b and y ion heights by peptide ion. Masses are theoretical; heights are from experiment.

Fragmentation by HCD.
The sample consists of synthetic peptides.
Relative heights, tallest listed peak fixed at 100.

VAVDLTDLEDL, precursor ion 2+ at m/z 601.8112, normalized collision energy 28
1. 132.102; I=63 y1
2. 171.113; I=26 b2
3. 247.129; I=100 y2
4. 270.181; I=5 b3
5. 376.171; I=15 y3
6. 385.208; I=16 b4
7. 498.292; I=6 b5
8. 599.340; I=6 b6
9. 714.367; I=51 b7
10. 827.451; I=17 b8
11. 956.494; I=6 b9
12. 1071.520; I=15 b10

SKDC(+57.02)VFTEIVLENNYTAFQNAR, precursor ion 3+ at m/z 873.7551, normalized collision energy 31
1. 175.119; I=62 y1
2. 331.161; I=15 b3
3. 360.199; I=24 y3
4. 488.258; I=47 y4
5. 590.260; I=17 b5
6. 635.326; I=53 y5
7. 706.363; I=61 y6
8. 807.411; I=100 y7
9. 967.419; I=26 b8
10. 970.474; I=33 y8
11. 1080.503; I=42 b9
12. 1084.517; I=25 y9
13. 1179.571; I=36 b10
14. 1198.560; I=34 y10
15. 1327.603; I=26 y11

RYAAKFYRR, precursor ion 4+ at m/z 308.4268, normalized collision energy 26
1. 175.119; I=36 y1
2. 320.172; I=64 b2
3. 321.180; I=94 y4++
4. 385.227; I=100 y5++
5. 391.209; I=50 b3
6. 420.746; I=76 y6++
7. 456.264; I=26 y7++
8. 462.246; I=32 b4

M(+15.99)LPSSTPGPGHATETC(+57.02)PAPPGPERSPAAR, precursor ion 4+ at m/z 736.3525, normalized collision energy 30
1. 175.119; I=11 y1
2. 261.127; I=23 b2
3. 329.193; I=6 y6++
4. 445.212; I=3 b4
5. 519.278; I=5 y10++
6. 567.804; I=23 y11++
7. 603.323; I=3 y12++
8. 622.304; I=2 y18+++
9. 651.849; I=32 y13++
10. 667.990; I=2 y19+++
11. 719.348; I=18 y21+++
12. 731.865; I=10 y14++
13. 738.355; I=12 y22+++
14. 770.706; I=100 y23+++
15. 782.388; I=13 y15++
16. 804.389; I=11 y24+++
17. 833.400; I=8 y25+++
18. 846.910; I=5 y16++
19. 862.410; I=13 y26+++
20. 894.761; I=64 y27+++
21. 897.434; I=21 y17++
22. 932.456; I=5 y28+++
23. 932.952; I=24 y18++
24. 1001.482; I=5 y19++
25. 1029.992; I=3 y20++
26. 1078.519; I=10 y21++
27. 1107.029; I=7 y22++
28. 1155.556; I=46 y23++
29. 1206.080; I=3 y24++
30. 1249.596; I=4 y25++
31. 1250.583; I=4 b13

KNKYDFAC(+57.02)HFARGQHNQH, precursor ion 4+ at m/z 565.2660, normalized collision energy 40
1. 156.077; I=100 y1
2. 243.145; I=16 b2
3. 284.135; I=3 y2
4. 371.240; I=3 b3
5. 398.178; I=10 y3
6. 411.199; I=4 y10+++
7. 464.543; I=2 y11+++
8. 474.231; I=5 y8++
9. 488.222; I=2 y12+++
10. 534.303; I=2 b4
11. 535.237; I=4 y4
12. 537.245; I=2 y13+++
13. 547.766; I=13 y9++
14. 616.295; I=13 y10++
15. 649.330; I=5 b5
16. 663.296; I=2 y5
17. 696.310; I=6 y11++
18. 720.317; I=3 y6
19. 731.829; I=8 y12++
20. 796.399; I=2 b6
21. 805.363; I=6 y13++
22. 862.877; I=7 y14++
23. 876.418; I=3 y7
24. 944.408; I=5 y15++
25. 947.455; I=5 y8
26. 1094.524; I=4 y9